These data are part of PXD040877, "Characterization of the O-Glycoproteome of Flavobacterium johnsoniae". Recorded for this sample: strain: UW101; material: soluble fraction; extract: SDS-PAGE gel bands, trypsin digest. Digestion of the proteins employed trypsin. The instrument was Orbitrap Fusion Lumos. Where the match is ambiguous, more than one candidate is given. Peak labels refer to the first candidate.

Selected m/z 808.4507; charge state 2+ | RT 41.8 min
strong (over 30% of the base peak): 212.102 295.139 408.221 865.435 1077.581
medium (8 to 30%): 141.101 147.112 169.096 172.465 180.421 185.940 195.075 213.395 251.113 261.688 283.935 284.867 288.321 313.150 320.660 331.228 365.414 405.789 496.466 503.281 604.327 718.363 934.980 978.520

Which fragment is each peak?
y1 (147.11), y3 (331.23), y5 (503.28), y6 (604.33), y8 (718.36), y9 (865.44), y10 (978.52), y11 (1077.58), b2 (212.10), b3 (313.15), b2-NH3 (195.08), b3-H2O (295.14), b4-H2O (408.22)

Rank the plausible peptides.
NPTIIVIFGGTGDLAK (prob. 99%)

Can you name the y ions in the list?
y1, y3, y5, y6, y8, y9, y10 and y11.

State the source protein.
Glucose-6-phosphate 1-dehydrogenase (zwf, A5FAH4), residues 8 to 23.

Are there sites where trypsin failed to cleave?
There are none.